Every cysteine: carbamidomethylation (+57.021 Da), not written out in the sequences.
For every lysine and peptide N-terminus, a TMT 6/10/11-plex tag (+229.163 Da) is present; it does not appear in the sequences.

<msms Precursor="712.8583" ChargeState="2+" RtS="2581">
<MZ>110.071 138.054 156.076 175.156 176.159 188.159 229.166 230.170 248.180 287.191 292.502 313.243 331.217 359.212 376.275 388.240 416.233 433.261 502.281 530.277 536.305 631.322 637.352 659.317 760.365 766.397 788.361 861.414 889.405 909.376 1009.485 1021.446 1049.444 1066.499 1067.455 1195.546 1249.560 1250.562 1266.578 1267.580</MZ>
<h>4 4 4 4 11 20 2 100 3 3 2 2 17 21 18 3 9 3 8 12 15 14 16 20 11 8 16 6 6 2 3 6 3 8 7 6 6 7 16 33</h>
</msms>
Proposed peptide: EGNEETCK (0.99)
Mods: only the fixed ones
Elemental formula: C52[13C]8H99N13[15N]2O22S
Calculated monoisotopic mass: 1423.7019 Da
Mass error: +0.1 ppm
Cleavages seen: 7 of 7
Source protein: Epidermal retinol dehydrogenase 2 (SDR16C5, Q8N3Y7)
Residues: 75-82
Species: Homo sapiens
Measured neutral mass: 1423.702 Da
Order not shown by the fragments: none
Assignments: 376.275 (y1) | 536.305 (y2) | 637.352 (y3) | 766.397 (y4) | 1009.485 (y6) | 1066.499 (y7) | 359.212 (b1) | 416.233 (b2) | 530.277 (b3) | 659.317 (b4) | 788.361 (b5) | 889.405 (b6) | 1049.444 (b7) | 331.217 (a1) | 388.240 (a2) | 502.281 (a3) | 631.322 (a4) | 760.365 (a5) | 861.414 (a6) | 1021.446 (a7) | 230.170 (cleaved tag)

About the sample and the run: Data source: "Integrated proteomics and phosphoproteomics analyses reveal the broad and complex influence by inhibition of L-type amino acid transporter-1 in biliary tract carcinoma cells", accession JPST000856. Sample from Homo sapiens. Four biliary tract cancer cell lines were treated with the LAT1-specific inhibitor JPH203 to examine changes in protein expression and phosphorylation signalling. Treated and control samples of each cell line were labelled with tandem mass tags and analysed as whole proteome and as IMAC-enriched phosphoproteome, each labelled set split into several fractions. Recorded for this sample: strain: KKU-213; material: biliary tract cancer cells; extract: whole proteome. Proteins were subjected to digestion with trypsin. Mass spectrometer used: Q Exactive.